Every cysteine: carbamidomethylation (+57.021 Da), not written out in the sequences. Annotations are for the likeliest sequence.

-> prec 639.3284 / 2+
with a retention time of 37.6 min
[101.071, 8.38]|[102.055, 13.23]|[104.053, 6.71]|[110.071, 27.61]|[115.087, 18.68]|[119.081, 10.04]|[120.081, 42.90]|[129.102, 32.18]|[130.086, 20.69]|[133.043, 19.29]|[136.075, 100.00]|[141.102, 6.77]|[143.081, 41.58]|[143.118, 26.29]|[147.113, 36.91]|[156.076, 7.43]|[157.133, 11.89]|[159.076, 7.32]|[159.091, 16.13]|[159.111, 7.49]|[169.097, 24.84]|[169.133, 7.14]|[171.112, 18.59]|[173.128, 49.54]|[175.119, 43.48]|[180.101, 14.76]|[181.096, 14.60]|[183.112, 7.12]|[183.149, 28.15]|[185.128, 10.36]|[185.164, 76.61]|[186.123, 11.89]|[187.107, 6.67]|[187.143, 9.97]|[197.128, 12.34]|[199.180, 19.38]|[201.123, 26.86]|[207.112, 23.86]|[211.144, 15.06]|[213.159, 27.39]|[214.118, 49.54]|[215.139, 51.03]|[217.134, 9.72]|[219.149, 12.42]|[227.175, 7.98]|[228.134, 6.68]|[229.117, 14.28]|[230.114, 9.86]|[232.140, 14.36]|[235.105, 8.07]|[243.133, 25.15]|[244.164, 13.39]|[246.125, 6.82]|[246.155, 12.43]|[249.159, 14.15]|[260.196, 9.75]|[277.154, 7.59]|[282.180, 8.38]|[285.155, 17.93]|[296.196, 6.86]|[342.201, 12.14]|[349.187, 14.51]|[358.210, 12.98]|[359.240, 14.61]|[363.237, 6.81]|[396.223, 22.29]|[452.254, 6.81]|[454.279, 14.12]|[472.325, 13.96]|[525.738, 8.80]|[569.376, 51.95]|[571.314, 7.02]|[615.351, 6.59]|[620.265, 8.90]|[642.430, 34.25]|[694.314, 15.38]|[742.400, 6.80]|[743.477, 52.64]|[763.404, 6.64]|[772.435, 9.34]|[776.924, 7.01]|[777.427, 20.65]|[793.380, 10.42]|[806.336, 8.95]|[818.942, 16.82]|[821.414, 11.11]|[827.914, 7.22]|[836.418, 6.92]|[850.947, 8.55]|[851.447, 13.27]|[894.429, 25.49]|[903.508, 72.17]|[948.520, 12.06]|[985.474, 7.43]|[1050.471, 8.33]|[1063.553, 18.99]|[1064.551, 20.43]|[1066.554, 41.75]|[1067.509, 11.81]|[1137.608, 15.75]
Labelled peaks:
  175.119 y1 +R
  232.140 y2 +G
  694.314 y6
  793.380 y7 +V
  894.429 y8 +T
  171.112 b2 +GL
  285.155 b3 +N
  143.118 a2
  102.055 imm E
  120.081 imm F
Candidate: GLNVTVFEADGR, highly likely
Theoretical neutral mass: 1276.6412 Da
Mass error: +0.8 ppm
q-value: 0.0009
Observed mass: 1276.642 Da
Residues the ladder does not order: G1-L2, F7-D10

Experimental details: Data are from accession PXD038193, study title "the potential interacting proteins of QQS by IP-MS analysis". The origin of the sample is Arabidopsis thaliana. Experimental condition: material: anthers; time: flower stage 12-15; genotype: QQS overexpression (35S:QQS-Flag); extract: anti-FLAG immunoprecipitation. Proteins were digested with trypsin. Mass spectrometer LTQ, fragmentation HCD.